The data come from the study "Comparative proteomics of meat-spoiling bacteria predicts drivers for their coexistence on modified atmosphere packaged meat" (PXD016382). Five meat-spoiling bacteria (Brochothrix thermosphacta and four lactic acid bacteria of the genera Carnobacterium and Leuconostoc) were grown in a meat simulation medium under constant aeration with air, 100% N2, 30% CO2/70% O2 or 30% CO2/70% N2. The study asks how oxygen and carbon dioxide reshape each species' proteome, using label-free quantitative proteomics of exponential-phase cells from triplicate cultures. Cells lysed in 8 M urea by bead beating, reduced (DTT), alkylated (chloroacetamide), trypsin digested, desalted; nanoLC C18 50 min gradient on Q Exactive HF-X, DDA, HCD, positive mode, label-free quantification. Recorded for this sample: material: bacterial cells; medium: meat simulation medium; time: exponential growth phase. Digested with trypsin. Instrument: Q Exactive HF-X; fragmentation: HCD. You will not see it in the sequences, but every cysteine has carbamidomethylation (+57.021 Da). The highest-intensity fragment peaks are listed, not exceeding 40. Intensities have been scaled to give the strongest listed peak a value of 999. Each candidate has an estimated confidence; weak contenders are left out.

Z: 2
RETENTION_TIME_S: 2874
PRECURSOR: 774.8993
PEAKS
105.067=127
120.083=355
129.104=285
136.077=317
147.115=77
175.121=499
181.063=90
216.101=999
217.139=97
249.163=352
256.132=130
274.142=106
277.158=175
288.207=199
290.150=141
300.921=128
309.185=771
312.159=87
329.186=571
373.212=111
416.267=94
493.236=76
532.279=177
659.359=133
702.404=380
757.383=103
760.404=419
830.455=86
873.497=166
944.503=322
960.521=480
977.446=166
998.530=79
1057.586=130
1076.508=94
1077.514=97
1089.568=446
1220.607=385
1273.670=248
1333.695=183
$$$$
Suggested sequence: SQLMESITNEQLR (confident)
Theoretical neutral mass: 1547.7614 Da
Precursor error: +14.6 ppm
Explained intensity: 47%
Backbone bonds with an ion: 10 of 12
Order not fixed by the main ion series: S1-Q2, N9-E10
Assignments: 175.121 = y1 | 216.101 = b2 | 288.207 = y2 | 312.159 = b3-NH3 | 329.186 = b3 | 416.267 = y3 | 659.359 = y5 | 760.404 = y6 | 873.497 = y7 | 960.521 = y8 | 1089.568 = y9 | 1220.607 = y10 | 1333.695 = y11